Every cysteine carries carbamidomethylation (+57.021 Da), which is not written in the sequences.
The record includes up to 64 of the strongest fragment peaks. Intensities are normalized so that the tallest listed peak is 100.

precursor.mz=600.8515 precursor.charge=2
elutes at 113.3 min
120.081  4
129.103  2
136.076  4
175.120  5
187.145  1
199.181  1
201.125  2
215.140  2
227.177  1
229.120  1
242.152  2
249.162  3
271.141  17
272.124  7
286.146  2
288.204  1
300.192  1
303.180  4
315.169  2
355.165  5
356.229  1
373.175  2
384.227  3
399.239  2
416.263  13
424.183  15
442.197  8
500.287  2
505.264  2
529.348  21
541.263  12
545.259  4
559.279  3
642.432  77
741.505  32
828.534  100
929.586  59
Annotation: {"y1": 175.120, "y2": 303.180, "y3": 416.263, "y4": 529.348, "y5": 642.432, "y6": 741.505, "y7": 828.534, "y8": 929.586, "b2": 272.124, "b3": 373.175, "b5": 559.279, "y3-NH3": 399.239, "b3-H2O": 355.165, "b4-H2O": 442.197, "b5-H2O": 541.263, "LT-CO internal": 187.145, "LI-CO internal": 199.181, "LT internal": 215.140, "LI internal": 227.177, "LQ internal": 242.152, "SVL internal": 300.192}
Proposed sequence: [Carbamyl]-DLTSVLILQR, 85% or another sequence or form, 15%
Mods: carbamylation on the N-terminus
Monoisotopic mass: 1199.6874 Da
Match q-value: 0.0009
Protein's organism: Homo sapiens
Residues whose order the peaks leave open: D1-L2

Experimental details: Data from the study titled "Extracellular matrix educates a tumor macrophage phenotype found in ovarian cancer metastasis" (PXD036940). This one is from Homo sapiens. Sample conditions: clinical group: ovarian cancer metastasis; extract: ECM enrichment, urea solubilization, trypsin digest. Proteins were proteolysed with trypsin. Data were collected on Q Exactive.